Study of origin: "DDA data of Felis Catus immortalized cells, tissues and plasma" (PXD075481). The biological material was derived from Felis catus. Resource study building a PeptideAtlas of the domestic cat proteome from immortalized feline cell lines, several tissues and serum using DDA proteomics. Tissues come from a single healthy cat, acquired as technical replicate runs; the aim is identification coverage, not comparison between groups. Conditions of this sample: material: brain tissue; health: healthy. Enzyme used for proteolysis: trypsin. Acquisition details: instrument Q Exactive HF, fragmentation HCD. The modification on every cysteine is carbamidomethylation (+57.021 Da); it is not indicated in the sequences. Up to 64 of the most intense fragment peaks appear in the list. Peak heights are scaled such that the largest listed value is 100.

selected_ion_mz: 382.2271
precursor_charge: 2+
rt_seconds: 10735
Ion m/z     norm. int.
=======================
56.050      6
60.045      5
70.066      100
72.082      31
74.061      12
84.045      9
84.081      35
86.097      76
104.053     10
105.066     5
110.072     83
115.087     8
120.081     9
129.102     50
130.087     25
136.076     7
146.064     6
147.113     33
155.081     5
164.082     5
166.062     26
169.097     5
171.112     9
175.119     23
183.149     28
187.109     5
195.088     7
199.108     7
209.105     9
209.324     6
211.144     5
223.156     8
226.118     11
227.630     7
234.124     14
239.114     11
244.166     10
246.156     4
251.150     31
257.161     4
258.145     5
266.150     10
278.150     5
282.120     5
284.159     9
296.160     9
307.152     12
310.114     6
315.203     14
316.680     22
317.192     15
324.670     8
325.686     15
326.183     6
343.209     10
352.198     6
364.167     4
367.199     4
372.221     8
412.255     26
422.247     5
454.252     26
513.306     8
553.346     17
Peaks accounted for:
mz,ion
70.07,Imm-P
74.06,Imm-T
84.08,Imm-K-NH3
86.10,Imm-L/I
110.07,Imm-H
129.10,y1-H2O
130.09,y1-NH3
147.11,y1
169.10,internal PA
171.11,internal TP-CO
199.11,internal TP
223.16,a2
239.11,internal HT
251.15,b2
266.15,internal PPA
278.15,internal TPP-H2O
296.16,internal TPP
315.20,y3
316.68,y6-H2O++
325.69,y6++
352.20,b3
367.20,internal TPPA
412.26,y4
513.31,y5
Putative peptide: IHTPPAK
Match confidence: 99%
Molecular formula: C35H58N10O9 | Theoretical neutral mass: 762.4388 Da | Bond coverage: 5 of 6 | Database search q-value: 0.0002 | From protein: Actin related protein 10 (ACTR10, A0ABI7XXD6) | Protein positions: 343-349 | Protein's organism: Felis catus